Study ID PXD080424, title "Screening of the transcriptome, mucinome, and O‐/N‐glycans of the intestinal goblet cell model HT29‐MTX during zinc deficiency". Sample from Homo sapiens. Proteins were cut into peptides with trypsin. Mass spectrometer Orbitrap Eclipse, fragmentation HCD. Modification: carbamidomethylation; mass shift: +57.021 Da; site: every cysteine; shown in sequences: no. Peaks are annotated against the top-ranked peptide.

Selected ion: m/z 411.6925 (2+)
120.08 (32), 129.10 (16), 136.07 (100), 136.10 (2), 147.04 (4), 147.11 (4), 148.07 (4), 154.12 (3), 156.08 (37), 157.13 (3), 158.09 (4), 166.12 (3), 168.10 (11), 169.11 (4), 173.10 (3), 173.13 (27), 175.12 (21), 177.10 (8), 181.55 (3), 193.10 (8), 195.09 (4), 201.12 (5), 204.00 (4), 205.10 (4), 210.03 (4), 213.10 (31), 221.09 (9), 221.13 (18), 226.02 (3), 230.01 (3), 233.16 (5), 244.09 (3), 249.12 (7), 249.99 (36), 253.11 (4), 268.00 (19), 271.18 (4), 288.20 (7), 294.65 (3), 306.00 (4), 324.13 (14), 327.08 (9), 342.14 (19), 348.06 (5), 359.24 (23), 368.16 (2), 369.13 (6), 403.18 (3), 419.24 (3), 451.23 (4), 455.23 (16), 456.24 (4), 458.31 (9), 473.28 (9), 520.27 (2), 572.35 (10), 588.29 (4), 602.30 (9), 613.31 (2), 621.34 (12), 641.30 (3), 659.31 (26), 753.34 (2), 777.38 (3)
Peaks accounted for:
y1 +H 156.08
y2 +G 213.10
y3 +E 342.14
y4 +I 455.23
y5 +F 602.30
y6 +G 659.31
b2 +YG 221.09
b3 +F 368.16
y2-H2O 195.09
y3-H2O 324.13
y6-H2O 641.30
a2 193.10
precursor-NH3^2 403.18
int(GF-CO) 177.10
int(GF) 205.10
imm. F 120.08
imm. Y 136.07
Best candidate: YGFIEGH, very high, 99%
Theoretical neutral mass: 821.3708 Da
Matched intensity: 48%
Bond coverage: 6 of 6
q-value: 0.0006
Stretches of unproven order: none